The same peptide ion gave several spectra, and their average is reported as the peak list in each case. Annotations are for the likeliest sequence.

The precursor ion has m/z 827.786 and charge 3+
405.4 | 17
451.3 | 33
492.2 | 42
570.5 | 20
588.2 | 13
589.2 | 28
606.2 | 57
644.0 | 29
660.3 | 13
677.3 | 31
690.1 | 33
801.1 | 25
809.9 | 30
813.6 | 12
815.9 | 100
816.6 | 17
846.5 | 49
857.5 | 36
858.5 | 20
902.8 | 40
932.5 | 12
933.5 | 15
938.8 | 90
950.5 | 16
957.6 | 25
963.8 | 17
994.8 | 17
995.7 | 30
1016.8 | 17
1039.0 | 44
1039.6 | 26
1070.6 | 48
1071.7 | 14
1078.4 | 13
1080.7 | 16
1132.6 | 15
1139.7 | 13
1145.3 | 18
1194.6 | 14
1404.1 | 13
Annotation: {"405.4": "y3", "492.2": "y4", "588.2": "y5-H2O", "589.2": "y5-NH3 or y10²⁺", "606.2": "y5", "644.0": "b10-H2O²⁺", "660.3": "y6-NH3", "677.3": "y6", "846.5": "b13²⁺", "902.8": "b14²⁺", "932.5": "y8-H2O", "933.5": "y8-NH3", "938.8": "b15²⁺", "950.5": "y8", "957.6": "b7", "995.7": "b16²⁺", "1039.0": "b17²⁺", "1070.6": "b8", "1071.7": "b8 13C", "1078.4": "y9", "1080.7": "b18-H2O²⁺", "1139.7": "b9-H2O", "1145.3": "b19-H2O²⁺"}
Call: (itraq8)-IAALNAVISFVQC(cam)LANSTER
Confidence: 99%
Calculated mass: 2480.3364 Da | Cleavages seen: 9 of 19 | Order taken from the database: I1-V7, S9-V11, T18-R20

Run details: The analysed material came from Arabidopsis thaliana. Fragmentation was carried out by CID. Low-resolution MS/MS; allow 0.5 m/z on fragment masses.